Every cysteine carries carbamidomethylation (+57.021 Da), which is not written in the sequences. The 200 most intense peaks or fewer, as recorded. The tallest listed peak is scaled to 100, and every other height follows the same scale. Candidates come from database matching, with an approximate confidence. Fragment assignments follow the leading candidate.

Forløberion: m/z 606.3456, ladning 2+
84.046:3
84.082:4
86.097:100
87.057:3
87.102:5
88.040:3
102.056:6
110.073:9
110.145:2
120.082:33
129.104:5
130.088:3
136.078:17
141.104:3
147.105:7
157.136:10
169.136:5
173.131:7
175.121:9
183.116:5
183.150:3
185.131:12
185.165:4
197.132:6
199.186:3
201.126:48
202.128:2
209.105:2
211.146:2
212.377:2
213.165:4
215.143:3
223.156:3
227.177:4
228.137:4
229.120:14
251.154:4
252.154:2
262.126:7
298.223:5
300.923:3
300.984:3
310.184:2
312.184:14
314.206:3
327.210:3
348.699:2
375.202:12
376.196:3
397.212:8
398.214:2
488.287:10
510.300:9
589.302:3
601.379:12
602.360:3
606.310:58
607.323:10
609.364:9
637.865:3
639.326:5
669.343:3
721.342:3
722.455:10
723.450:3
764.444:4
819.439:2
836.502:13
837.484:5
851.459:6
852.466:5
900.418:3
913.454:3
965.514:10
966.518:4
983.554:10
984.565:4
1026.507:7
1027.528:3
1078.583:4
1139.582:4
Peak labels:
mz,ion
310.184,y2+
397.212,y3+
510.300,y4+
609.364,y5+
722.455,y6+
836.502,y7+
983.554,y8+
229.120,b2+
376.196,b3+
129.104,y1-H2O+
130.088,y1-NH3+
88.040,a1+
201.126,a2+
228.137,internal NL
488.287,internal LFNL
84.082,imm K-NH3
86.097,imm L/I
87.057,imm N
120.082,imm F
136.078,imm Y
87.102,imm L/I isotope
202.128,a2+ isotope
398.214,y3+ isotope
984.565,y8+ isotope
Proposed sequence: DLFNLVLSYK
Conf.: 0.99
PTMs: none
Chemical formula: C58H90N12O16
Bond coverage: 7 of 9
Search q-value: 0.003
Protein: Protrudin (ZFYVE27, Q5T4F4)
Position in protein: 36-45
Species: Homo sapiens
Neutral mass: 1210.677 Da
Specificity: one end was not made by the enzyme

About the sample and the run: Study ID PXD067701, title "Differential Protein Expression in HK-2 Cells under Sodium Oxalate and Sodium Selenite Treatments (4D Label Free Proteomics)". In terms of species, the sample is from Homo sapiens. Experimental condition: strain: HK-2; material: cells. The proteins had been digested by trypsin. The instrument in this experiment was Q Exactive; ions were fragmented by HCD.